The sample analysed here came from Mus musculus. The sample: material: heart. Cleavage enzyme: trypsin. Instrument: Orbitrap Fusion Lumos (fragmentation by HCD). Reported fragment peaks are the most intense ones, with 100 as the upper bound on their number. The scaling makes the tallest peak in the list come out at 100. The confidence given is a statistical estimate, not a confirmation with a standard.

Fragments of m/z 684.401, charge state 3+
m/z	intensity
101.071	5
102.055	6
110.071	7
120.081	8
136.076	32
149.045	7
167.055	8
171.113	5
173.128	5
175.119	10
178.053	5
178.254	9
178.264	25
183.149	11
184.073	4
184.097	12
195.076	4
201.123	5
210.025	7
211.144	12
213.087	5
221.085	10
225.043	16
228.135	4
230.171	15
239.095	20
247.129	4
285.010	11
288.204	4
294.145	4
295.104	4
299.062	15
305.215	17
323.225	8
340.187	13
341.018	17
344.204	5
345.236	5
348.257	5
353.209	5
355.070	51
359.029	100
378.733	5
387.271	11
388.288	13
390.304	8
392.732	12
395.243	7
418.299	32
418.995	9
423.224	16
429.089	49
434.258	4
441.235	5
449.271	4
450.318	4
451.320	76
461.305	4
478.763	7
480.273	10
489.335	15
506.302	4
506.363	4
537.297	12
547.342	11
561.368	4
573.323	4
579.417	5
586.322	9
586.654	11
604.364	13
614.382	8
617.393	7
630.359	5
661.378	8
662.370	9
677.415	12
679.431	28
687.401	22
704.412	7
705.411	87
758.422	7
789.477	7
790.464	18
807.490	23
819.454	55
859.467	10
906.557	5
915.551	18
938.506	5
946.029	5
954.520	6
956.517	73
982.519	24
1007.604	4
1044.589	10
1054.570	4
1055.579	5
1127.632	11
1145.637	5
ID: [+304.2071]-IEGTPLETVQK[+100.0160]K[+304.2071]
Confidence: 0.90
Could also be: none found
Monoisotopic mass: 2050.1807 Da
Matched intensity: 32%
Cleavages seen: 10 of 11
Protein: NADH dehydrogenase [ubiquinone] 1 beta subcomplex subunit 3 (Ndufb3, Q9CQZ6)
Species: Mus musculus
Order not fixed by the main ion series: P5-L6
Annotation:
y1: 451.320
y2: 679.431
y3: 807.490
y4: 906.557
y5: 1007.604
b1: 418.299
b2: 547.342
b3: 604.364
b4: 705.411
b6: 915.551
b7: 1044.589
b8: 1145.637
y3-H2O: 789.477
y3-NH3: 790.464
b4-H2O: 687.401
b8-H2O: 1127.632
a1: 390.304
a4: 677.415
internal PLE: 340.187
internal TPLE: 441.235
Q immonium: 101.071
E immonium: 102.055
intact tag: 305.215